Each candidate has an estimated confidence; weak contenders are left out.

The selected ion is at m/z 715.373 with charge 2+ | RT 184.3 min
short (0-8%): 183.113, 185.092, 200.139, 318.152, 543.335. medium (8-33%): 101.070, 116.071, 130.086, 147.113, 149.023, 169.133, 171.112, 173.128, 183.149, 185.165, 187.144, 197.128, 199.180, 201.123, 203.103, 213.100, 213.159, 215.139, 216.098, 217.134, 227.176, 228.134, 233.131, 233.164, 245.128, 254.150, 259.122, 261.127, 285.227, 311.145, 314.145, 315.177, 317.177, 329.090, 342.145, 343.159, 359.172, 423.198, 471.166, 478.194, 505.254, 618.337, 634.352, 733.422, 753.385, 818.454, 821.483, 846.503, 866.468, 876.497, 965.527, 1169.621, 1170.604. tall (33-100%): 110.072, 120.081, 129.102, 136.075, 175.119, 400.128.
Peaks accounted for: 175.119 -> y1 +R; 505.254 -> y4 +GLC(cam); 618.337 -> y5 +I; 818.454 -> y7 +SL; 965.527 -> y8 +F; 1169.621 -> y10 +GF; 261.127 -> b2 +M(ox)L; 318.152 -> b3 +G; 197.128 -> b2-64; 254.150 -> b3-64; 233.131 -> a2; 120.081 -> immonium F
Best match: M(ox)LGFFSLIGLC(cam)R [very high]
Mods: oxidation on M1 and carbamidomethylation on C11 | Calculated monoisotopic mass: 1428.7258 Da | Explained intensity: 27% | Cleavages seen: 7 of 11 | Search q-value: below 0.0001 | Observed mass: 1428.731 Da | Order not fixed by the main ion series: M1-L2, S6-L7, G9-C11

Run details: The sample is from Schistosoma mansoni. Sample details: material: male head; time: adult, 45 days after mouse infection; sex: male. The peptides result from digestion with trypsin.